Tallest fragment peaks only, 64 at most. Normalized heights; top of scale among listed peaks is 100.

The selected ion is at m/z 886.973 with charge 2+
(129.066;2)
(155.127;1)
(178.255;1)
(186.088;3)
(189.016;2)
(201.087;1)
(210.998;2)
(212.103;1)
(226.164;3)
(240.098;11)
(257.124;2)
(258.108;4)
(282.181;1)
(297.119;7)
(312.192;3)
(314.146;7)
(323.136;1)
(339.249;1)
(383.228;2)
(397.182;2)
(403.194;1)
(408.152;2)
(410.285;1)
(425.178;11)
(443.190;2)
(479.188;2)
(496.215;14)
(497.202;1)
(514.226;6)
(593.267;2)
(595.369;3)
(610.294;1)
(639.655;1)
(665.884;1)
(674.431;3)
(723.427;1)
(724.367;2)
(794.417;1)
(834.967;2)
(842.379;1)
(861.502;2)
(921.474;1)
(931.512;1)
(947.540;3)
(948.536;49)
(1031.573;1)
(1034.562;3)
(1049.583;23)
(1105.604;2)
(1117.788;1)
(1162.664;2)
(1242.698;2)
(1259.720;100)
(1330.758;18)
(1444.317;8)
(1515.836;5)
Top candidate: EQGQAPITPQQGQALAK(+8)
Estimated confidence: 99%
Other candidates: none
Formula: C69[13C]6H125N21[15N]2O26; Calculated mass: 1771.9308 Da; Bonds covered: 12 of 16; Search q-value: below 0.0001; Protein: Rho-related GTP-binding protein RhoG (RHOG, P84095); Organism: Homo sapiens
Peak identities:
(129.066;2) n/a
(155.127;1) y1+
(178.255;1) n/a
(186.088;3) int(QG)
(189.016;2) n/a
(201.087;1) n/a
(210.998;2) n/a
(212.103;1) n/a
(226.164;3) y2+
(240.098;11) b2-H2O+
(257.124;2) int(QQ)
(258.108;4) b2+
(282.181;1) int(API)
(297.119;7) b3-H2O+
(312.192;3) int(PIT)
(314.146;7) int(QGQ)
(323.136;1) n/a
(339.249;1) y3+
(383.228;2) int(APIT)
(397.182;2) n/a
(403.194;1) n/a
(408.152;2) n/a
(410.285;1) y4+
(425.178;11) b4-H2O+
(443.190;2) b4+
(479.188;2) n/a
(496.215;14) b5-H2O+
(497.202;1) b5-NH3+
(514.226;6) b5+
(593.267;2) b6-H2O+
(595.369;3) y6+
(610.294;1) int(PQQGQA)
(639.655;1) n/a
(665.884;1) y13++
(674.431;3) n/a
(723.427;1) y7+
(724.367;2) b7+
(794.417;1) n/a
(834.967;2) n/a
(842.379;1) n/a
(861.502;2) n/a
(921.474;1) n/a
(931.512;1) y9-NH3+
(947.540;3) n/a
(948.536;49) y9+
(1031.573;1) y10-H2O+
(1034.562;3) n/a
(1049.583;23) y10+
(1105.604;2) n/a
(1117.788;1) n/a
(1162.664;2) y11+
(1242.698;2) y12-NH3+
(1259.720;100) y12+
(1330.758;18) y13+
(1444.317;8) n/a
(1515.836;5) y15+

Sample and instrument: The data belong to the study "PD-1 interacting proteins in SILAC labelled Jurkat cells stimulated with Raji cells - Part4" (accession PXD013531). Material from Homo sapiens was analysed. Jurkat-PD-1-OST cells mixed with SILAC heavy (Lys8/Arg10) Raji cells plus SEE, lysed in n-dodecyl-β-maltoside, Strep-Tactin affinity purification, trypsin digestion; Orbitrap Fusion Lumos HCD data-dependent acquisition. Sample details: strain: Jurkat T cells with heavy-labelled Raji B cells; material: PD-1-OST affinity-purified complexes from cell lysate; extract: Strep-Tactin affinity purification. Digested with trypsin. Note that the instrument was Orbitrap Fusion Lumos. The software merged each recognised isotope cluster into one peak at charge 1.